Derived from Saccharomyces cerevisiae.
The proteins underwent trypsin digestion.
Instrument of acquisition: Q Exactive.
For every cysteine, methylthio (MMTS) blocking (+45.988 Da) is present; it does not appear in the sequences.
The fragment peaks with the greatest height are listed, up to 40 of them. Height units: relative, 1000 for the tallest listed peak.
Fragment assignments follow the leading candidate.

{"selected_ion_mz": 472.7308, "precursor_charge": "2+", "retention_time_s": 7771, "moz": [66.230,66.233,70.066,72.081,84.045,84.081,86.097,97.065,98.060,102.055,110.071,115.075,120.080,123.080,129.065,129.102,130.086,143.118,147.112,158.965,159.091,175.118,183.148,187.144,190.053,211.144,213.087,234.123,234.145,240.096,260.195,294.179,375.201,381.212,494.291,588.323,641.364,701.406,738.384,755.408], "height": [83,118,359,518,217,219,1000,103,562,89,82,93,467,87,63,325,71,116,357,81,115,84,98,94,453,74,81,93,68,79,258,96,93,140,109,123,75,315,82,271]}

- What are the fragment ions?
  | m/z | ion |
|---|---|
| 147.11 | y1 |
| 294.18 | y2 |
| 381.21 | y3 |
| 494.29 | y4 |
| 641.36 | y5 |
| 755.41 | y6 |
| 190.05 | b1 |
| 129.10 | y1-H2O |
| 130.09 | y1-NH3 |
| 738.38 | y6-NH3 |
| 240.10 | b2-CH4SO |
| 375.20 | int NFL |
| 84.08 | K-NH3 immonium |
| 86.10 | L/I immonium |
| 120.08 | F immonium |

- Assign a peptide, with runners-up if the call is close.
  (ac)-M(ox)NFLSFK
Assignment confidence: confident, 99%
Other contenders: none close

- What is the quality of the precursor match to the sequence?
  A theoretical m/z of 472.7309 puts the error at -0.3 ppm.